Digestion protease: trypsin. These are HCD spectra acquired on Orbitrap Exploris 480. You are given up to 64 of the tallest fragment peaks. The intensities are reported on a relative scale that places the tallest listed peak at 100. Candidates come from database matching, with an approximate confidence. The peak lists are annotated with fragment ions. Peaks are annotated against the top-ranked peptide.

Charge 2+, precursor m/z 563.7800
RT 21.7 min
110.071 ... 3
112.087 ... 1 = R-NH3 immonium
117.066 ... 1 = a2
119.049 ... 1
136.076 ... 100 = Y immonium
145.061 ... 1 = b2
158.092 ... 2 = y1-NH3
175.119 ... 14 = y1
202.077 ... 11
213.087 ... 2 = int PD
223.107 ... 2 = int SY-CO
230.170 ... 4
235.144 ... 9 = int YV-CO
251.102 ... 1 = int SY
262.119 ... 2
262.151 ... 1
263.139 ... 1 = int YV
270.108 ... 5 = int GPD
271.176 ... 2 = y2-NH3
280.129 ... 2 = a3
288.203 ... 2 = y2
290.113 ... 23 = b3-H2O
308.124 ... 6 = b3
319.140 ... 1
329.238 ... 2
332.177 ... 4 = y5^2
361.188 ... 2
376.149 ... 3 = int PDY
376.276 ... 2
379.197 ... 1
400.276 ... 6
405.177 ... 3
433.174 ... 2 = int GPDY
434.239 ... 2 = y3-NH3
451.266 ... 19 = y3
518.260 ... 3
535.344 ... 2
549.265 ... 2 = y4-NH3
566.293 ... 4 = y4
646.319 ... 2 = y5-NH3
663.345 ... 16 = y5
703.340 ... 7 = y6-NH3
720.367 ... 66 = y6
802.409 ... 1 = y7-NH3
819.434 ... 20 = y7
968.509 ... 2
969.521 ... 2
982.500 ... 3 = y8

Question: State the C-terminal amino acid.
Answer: Arginine, written R.

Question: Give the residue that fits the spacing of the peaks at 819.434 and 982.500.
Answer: Gap: 163.066 | Match: tyrosine (Y) | Residue mass: 163.063

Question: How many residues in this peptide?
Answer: Length: 10 residues.

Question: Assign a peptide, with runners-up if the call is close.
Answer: GSYVGPDYLR
Conf.: 99%

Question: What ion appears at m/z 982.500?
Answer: What appears at m/z 982.500 is y8, namely the last 8 residues (YVGPDYLR), charge 1+.

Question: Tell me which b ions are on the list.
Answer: b2 and b3.

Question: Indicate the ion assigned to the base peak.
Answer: m/z 136.076 is identified as Y immonium, representing the immonium ion of tyrosine.

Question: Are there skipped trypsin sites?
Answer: The peptide contains none.